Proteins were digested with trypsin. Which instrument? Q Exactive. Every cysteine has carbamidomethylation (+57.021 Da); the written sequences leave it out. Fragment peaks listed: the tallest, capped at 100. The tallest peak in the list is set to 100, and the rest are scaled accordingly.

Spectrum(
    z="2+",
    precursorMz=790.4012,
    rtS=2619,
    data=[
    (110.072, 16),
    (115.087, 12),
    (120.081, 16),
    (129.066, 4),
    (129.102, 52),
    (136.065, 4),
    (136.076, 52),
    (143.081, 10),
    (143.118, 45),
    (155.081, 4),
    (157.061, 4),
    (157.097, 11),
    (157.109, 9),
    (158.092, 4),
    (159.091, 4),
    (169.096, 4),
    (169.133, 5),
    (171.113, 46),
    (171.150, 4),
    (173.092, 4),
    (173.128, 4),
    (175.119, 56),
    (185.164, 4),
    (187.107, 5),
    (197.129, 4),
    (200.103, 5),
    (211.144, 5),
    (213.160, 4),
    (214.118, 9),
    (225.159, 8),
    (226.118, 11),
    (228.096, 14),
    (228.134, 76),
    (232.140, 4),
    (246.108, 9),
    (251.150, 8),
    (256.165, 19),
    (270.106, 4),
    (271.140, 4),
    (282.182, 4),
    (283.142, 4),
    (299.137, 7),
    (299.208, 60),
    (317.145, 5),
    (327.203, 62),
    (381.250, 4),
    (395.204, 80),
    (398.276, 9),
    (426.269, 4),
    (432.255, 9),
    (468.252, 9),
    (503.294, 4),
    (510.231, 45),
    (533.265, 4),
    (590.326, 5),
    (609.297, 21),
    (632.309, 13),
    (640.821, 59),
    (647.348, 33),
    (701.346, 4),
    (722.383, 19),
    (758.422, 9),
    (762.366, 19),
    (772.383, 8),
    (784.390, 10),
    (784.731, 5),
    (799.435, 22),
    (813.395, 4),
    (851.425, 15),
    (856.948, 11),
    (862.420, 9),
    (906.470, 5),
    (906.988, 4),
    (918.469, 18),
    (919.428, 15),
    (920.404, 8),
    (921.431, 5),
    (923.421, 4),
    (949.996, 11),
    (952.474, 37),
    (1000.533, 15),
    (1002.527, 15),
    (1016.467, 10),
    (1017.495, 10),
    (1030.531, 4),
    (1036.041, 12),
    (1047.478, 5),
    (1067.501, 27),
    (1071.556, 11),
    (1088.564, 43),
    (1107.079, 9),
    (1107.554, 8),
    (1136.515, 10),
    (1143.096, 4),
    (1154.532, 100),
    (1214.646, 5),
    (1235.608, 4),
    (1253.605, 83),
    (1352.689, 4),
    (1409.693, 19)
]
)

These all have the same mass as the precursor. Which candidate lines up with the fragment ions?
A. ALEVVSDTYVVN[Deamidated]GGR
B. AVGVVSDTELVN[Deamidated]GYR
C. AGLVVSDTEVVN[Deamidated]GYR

AVGVVSDTELVN[Deamidated]GYR, choice B. Matched b and y ions per candidate: 2 for A, 15 for B and 5 for C.

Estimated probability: 99%
Assigned peaks:
ion	m/z
internal VG-CO	129.102
immonium Y	136.076
a_2	143.118
internal VG	157.097
y_1-H2O	157.109
y_1-NH3	158.092
internal VS-H2O	169.096
b_2	171.113
y_1	175.119
internal LV-CO	185.164
internal VS	187.107
internal LV	213.160
b_3	228.134
internal VGV	256.165
a_4	299.208
b_4	327.203
y_3	395.204
a_5	398.276
b_5	426.269
y_4	510.231
y_5	609.297
y_6	722.383
y_7	851.425
y_8	952.474
y_9	1067.501
y_10-H2O	1136.515
y_10	1154.532
y_11	1253.605
y_13	1409.693